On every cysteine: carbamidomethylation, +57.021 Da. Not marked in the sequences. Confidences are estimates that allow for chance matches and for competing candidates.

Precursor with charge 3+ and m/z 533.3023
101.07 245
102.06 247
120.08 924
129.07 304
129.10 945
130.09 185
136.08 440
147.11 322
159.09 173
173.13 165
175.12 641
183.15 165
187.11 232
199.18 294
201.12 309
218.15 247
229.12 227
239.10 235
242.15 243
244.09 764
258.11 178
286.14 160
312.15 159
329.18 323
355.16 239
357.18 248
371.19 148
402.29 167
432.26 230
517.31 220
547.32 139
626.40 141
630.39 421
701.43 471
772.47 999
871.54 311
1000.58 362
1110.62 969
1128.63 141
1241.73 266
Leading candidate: AGDLLQEVAALDVKR
P(correct): 0.99
Close rivals: none found
Modifications: none | Calculated mass: 1596.8835 Da | Precursor error: +1.0 ppm | Explained intensity: 61% | Backbone bonds with an ion: 12 of 14 | Protein match: SAM domain-containing protein (Tb03.27C5.750, Q57ZJ9) | Protein positions: 1480-1494 | Protein's organism: Trypanosoma brucei | Measured neutral mass: 1596.885 Da
What each peak is: {"101.07": "a2", "102.06": "E immonium", "129.07": "b2", "175.12": "y1", "201.12": "internal DL-CO", "229.12": "internal DL", "242.15": "internal LQ", "244.09": "b3", "258.11": "internal QE", "286.14": "internal GDL", "329.18": "a4", "357.18": "b4", "371.19": "internal LQE", "402.29": "y3", "517.31": "y4", "630.39": "y5", "701.43": "y6", "772.47": "y7", "871.54": "y8", "1000.58": "y9", "1110.62": "y10-H2O", "1128.63": "y10", "1241.73": "y11"}

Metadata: Sample origin: Trypanosoma brucei. Sample conditions: material: cells; time: bloodstream form. Protein digestion was performed with trypsin. The mass spectrometer was Q Exactive. Processing: isotope clusters collapsed and converted to charge 1; other peaks left as measured.